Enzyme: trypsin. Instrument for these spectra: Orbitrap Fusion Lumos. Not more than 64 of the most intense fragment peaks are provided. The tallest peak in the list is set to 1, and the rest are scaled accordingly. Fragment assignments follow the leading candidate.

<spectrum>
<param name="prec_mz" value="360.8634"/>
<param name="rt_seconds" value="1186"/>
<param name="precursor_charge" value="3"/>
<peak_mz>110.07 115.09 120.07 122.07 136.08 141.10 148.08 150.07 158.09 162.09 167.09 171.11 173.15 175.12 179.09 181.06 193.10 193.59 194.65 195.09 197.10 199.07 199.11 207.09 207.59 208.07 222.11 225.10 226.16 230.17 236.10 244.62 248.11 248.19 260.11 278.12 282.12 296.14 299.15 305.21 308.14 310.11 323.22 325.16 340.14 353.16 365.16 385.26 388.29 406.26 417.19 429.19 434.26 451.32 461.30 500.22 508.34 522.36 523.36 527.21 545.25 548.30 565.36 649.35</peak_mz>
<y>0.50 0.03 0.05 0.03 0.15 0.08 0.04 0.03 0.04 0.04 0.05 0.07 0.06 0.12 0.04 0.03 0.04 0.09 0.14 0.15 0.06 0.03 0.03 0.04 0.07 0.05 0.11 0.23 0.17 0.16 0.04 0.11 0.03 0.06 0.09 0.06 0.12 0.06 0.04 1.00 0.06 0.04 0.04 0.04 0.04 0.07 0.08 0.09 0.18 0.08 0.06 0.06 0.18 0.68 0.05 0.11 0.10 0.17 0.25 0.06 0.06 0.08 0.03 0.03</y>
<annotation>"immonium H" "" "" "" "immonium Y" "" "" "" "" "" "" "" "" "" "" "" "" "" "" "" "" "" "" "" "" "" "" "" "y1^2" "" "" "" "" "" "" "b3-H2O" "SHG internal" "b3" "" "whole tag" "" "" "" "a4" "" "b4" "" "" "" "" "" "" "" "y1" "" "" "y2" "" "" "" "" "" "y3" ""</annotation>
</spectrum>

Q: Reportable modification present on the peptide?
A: Yes. To be listed: a TMTpro tag on K8.

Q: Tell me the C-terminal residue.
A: Lysine (K)

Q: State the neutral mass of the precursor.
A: Mass (neutral) 1079.568 Da, computed as (m/z − 1.00728) × 3.

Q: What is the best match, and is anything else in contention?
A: ASHGYGGK[TMTpro] [secure, 98%]

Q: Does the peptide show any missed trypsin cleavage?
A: No missed sites.

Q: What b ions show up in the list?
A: b3 and b4.

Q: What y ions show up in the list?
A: y1, y2 and y3.